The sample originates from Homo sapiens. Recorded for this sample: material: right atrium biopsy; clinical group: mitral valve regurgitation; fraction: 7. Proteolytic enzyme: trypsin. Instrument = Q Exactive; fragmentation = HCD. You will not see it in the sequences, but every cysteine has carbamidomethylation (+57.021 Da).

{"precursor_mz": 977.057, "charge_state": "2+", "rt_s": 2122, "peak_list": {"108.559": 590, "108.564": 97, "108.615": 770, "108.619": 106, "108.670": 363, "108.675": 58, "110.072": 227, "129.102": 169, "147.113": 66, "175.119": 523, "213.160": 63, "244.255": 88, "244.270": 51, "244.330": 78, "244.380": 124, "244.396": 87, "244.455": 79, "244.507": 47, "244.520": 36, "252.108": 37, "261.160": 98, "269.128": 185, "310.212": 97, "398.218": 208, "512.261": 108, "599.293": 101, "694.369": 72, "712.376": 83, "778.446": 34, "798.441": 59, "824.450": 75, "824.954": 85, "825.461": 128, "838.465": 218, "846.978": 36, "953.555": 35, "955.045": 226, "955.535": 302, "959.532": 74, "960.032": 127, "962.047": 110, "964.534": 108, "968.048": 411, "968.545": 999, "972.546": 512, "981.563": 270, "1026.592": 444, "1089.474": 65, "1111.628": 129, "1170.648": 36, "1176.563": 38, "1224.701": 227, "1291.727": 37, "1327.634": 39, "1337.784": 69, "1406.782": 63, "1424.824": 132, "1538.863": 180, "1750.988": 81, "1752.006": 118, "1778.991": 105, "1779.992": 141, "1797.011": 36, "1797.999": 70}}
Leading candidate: FLHNSILRPSLQASTLR, confident, 99%
Mods: none
Chemical formula: C87H145N27O24
Calculated monoisotopic mass: 1952.0956 Da
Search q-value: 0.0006
Protein: Glutathione hydrolase 5 proenzyme (GGT5, P36269)
Protein's organism: Homo sapiens
Stretches of unproven order: F1-L2, P9-Q12, A13-L16
Ion assignments: imm H at 110.072; y(1) at 175.119; int. HN at 252.108; b(2) at 261.160; b(3) at 398.218; b(4) at 512.261; b(5) at 599.293; b(6)-H2O at 694.369; b(6) at 712.376; y(14)²⁺ at 778.446; b(15)-H2O²⁺ at 824.450; b(15)-H2O²⁺ M+1 at 824.954; b(7) at 825.461; y(15)-NH3²⁺ at 838.465; y(15)²⁺ at 846.978; b(8)-NH3 at 964.534; p-H2O²⁺ at 968.048; p-NH3²⁺ at 968.545; y(9) at 972.546; b(8) at 981.563; y(10)-NH3 at 1111.628; y(11)-NH3 at 1224.701; y(12)-NH3 at 1337.784; b(12) at 1406.782; y(13)-NH3 at 1424.824; y(14)-NH3 at 1538.863; a(16) at 1750.988; b(16) at 1778.991; b(16) M+1 at 1779.992